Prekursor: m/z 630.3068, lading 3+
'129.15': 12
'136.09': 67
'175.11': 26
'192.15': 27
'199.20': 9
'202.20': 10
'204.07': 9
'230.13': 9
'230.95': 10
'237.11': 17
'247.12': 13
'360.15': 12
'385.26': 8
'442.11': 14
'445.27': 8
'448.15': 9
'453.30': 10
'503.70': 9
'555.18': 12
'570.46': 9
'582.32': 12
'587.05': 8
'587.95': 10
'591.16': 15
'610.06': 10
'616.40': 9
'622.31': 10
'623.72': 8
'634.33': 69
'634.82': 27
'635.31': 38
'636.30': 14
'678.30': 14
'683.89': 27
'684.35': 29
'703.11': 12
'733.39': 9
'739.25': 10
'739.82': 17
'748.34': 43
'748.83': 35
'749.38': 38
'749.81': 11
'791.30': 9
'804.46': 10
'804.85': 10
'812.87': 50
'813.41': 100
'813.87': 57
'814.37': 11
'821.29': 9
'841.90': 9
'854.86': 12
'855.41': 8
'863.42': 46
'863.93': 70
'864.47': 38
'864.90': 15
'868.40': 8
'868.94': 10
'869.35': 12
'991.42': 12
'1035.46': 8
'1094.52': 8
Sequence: YTEEVSQFRDSTTAVR
Certainty: 0.99
Mods: none
Theoretical neutral mass: 1887.8963 Da
Precursor error: +1.2 ppm
Protein match: Carboxysome shell protein CcmK (ccmK, Q10XY1)
Protein positions: 93-108
Taxon: Trichodesmium erythraeum
Order not fixed by the main ion series: Q7-F8, R9-D10, S11-V15
What each peak is: 634.33: y_6+ | 136.09: imm Y | 812.87: y_14++ | 863.42: y_15++ | 748.34: y_13++ | 684.35: y_12++ | 634.82: y_11++ | 175.11: y_1+ | 237.11: a_2+ | 591.16: y_10++ | 247.12: b_2-H2O+ | 453.30: y_8++ | 622.31: b_5+ | 616.40: y_6-H2O+

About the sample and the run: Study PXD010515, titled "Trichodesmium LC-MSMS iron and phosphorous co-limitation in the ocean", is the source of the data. Sampled organism(s): Trichodesmium erythraeum IMS101. Conditions of this sample: strain: IMS101. The digest was prepared with trypsin. The instrument in this experiment was Orbitrap Fusion. Fragments were measured at unit resolution, so match them within 0.5 m/z.